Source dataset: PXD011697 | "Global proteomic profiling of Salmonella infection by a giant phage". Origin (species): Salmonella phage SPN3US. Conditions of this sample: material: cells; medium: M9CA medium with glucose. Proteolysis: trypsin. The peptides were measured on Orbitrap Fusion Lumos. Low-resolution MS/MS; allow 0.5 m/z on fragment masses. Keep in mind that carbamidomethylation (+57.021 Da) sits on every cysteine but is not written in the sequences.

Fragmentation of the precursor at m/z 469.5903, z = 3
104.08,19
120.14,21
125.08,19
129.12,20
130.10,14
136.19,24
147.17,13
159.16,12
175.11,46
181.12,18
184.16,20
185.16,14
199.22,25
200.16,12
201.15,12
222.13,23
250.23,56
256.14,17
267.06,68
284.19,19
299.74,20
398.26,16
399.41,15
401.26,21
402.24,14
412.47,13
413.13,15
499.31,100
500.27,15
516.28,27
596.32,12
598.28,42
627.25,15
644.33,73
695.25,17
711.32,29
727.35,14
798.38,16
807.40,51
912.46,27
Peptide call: NPPWNAEVPVKR (confident)
Mods: none
Formula: C64H99N19O17
Error: +1.7 ppm
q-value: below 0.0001
Identified fragments: 499.31 -> y4+; 267.06 -> y7+++; 250.23 -> y4++; 175.11 -> y1+; 598.28 -> y5+ or y10++; 912.46 -> y8+; 299.74 -> y5++; 798.38 -> y7+; 500.27 -> y4+ 13C; 402.24 -> y3+; 727.35 -> y6+; 159.16 -> imm. W